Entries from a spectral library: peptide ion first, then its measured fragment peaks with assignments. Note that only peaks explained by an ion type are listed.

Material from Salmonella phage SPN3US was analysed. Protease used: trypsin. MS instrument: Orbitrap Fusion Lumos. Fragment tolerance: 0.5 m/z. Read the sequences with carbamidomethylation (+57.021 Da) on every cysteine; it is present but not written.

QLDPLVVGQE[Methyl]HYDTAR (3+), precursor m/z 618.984
101.2; 38 = a(1)+
110.2; 70 = immonium H
136.2; 70 = immonium Y
175.2; 100 = y(1)+
214.3; 94 = a(2)+
242.2; 45 = b(2)+
246.2; 40 = y(2)+
347.3; 55 = y(3)+
381.6; 38 = y(6)++
545.7; 76 = y(9)++
595.4; 86 = y(10)++
613.1; 52 = p-H2O+++
625.3; 67 = y(5)+
644.7; 49 = y(11)++
750.4; 65 = y(13)++
762.3; 66 = y(6)+
905.4; 54 = y(7)+
1090.4; 71 = y(9)+
Certainty: 0.90